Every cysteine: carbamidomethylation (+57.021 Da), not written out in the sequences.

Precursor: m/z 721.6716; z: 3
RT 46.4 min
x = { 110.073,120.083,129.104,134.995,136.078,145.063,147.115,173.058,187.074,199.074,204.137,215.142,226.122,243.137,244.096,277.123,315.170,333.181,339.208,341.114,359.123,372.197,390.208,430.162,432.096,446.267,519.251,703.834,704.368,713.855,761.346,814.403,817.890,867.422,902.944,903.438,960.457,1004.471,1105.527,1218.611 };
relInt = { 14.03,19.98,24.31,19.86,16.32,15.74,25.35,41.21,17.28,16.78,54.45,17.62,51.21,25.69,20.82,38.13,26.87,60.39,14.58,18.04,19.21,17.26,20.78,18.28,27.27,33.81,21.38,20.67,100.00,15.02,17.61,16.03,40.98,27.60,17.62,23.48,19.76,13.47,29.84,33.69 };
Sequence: N[Deamidated]GADAVIDYHDNMTEQLQK
Estimated confidence: 0.90
Could also be: nothing close
Calculated monoisotopic mass: 2161.9586 Da | Error: +15.9 ppm | Backbone bonds with an ion: 8 of 18 | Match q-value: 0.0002 | Observed mass: 2161.993 Da | Residues the ladder does not order: N1-G2, Y9-Q18
Labelled peaks: 147.115 (y1); 703.834 (y11++); 761.346 (y12++); 817.890 (y13++); 867.422 (y14++); 902.944 (y15++); 960.457 (y16++); 173.058 (b2); 244.096 (b3); 359.123 (b4); 430.162 (b5); 129.104 (y1-H2O); 341.114 (b4-H2O); 145.063 (a2); 110.073 (immonium H); 136.078 (immonium Y); 903.438 (y15++ isotope)

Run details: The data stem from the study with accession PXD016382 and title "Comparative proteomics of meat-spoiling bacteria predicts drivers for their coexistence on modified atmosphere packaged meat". Sample details: material: bacterial cells; medium: meat simulation medium; time: exponential growth phase. The proteins underwent trypsin digestion. Which instrument and fragmentation? Q Exactive HF-X and HCD.